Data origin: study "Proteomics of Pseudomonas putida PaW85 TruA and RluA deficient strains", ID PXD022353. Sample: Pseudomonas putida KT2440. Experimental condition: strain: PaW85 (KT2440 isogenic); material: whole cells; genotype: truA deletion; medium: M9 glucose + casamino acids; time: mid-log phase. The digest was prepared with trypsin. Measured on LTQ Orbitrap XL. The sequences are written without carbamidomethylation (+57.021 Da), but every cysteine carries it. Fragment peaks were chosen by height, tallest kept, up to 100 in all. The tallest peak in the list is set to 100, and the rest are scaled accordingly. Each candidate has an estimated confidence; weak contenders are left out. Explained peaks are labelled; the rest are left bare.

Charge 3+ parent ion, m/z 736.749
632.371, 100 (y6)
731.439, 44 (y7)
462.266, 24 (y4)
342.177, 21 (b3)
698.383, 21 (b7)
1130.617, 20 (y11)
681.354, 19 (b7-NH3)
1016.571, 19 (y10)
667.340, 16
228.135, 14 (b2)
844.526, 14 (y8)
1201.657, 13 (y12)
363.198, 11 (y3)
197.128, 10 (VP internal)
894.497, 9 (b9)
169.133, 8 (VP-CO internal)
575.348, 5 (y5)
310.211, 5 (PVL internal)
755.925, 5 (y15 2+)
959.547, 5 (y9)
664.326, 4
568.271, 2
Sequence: LNNISGVPVLANGDLVGIVTSR - 0.99
Calculated monoisotopic mass: 2207.2274 Da | Intensity explained: 94% | Backbone bonds with an ion: 14 of 21 | Source protein: Inosine-5'-monophosphate dehydrogenase (guaB, Q88P22) | Position in protein: 115-136 | Taxon: Pseudomonas putida | Order taken from the database: L1-N2, I4-V7, P8-V9, T20-R22